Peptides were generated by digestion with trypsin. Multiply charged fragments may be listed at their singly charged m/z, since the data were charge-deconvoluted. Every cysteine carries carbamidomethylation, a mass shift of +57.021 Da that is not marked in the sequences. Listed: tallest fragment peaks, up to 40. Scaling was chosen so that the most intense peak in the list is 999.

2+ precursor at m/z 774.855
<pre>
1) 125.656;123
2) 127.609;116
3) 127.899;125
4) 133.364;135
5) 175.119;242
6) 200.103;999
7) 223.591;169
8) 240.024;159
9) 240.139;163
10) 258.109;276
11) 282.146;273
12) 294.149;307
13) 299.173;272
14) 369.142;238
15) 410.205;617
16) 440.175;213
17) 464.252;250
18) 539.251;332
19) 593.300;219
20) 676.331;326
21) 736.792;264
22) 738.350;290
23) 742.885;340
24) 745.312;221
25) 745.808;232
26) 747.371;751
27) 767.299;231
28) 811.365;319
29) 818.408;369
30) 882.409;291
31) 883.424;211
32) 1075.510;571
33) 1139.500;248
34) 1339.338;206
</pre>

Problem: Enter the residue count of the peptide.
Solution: Its length is 14 residues.

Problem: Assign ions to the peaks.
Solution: y(7)-CH4SO = 747.371 | b(4) = 410.205 | y(10)-CH4SO = 1075.510 | y(8)-CH4SO = 818.408 | b(5) = 539.251 | y(6)-CH4SO = 676.331 | y(7) = 811.365 | y(2) = 294.149 | y(8) = 882.409 | b(7) = 738.350 | b(3) = 282.146 | int. VAQ = 299.173 | y(4) = 464.252 | y(10) = 1139.500 | y(5) = 593.300

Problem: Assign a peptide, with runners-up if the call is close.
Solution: [Gln->pyro-Glu]-QVAQEQAAM[Oxidation]EGLM[Oxidation]K (99%)

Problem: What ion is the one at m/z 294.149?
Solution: The ion at m/z 294.149 is y(2), corresponding to the last 2 residues (MK), charge 1+.